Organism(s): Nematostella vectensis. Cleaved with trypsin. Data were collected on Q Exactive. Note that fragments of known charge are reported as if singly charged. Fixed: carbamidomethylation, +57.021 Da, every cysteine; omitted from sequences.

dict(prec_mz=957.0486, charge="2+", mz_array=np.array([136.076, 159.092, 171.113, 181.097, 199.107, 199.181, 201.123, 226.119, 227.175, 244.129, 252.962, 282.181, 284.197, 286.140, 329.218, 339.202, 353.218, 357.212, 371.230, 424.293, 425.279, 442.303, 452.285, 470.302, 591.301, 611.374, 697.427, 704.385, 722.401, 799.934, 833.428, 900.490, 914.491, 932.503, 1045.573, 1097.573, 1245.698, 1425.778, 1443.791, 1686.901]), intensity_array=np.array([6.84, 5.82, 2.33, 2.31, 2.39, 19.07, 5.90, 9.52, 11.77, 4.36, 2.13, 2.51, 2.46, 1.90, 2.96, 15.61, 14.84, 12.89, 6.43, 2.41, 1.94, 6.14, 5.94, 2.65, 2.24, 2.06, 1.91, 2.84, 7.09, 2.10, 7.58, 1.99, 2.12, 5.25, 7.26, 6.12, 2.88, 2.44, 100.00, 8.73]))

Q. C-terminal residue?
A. That is lysine (K).

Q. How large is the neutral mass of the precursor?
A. (m/z − 1.00728) × 2 = 1912.083 Da.

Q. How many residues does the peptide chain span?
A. The peptide is 18 residues long.

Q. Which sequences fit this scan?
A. LIGSVPTSLLVELEDLSK
Chance of being right: 99%

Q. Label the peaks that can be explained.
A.
ion	m/z
y5	591.301
y6	704.385
y7	833.428
y8	932.503
y9	1045.573
y11	1245.698
y13	1443.791
y13++	722.401
y16	1686.901
y17++	900.490
b2	227.175
b3	284.197
b4	371.230
b5	470.302
y3-H2O	329.218
y8-H2O	914.491
y13-H2O	1425.778
b4-H2O	353.218
b5-H2O	452.285
a2	199.181
a5	442.303
internal IG	171.113
internal PT-H2O	181.097
internal PT	199.107
internal SL	201.123
internal GSV-H2O	226.119
internal GSV	244.129
internal PTS	286.140
internal IGSV	357.212
internal PTSLLV	611.374

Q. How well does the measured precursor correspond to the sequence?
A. The error is +3.0 ppm relative to the theoretical m/z of 957.0457.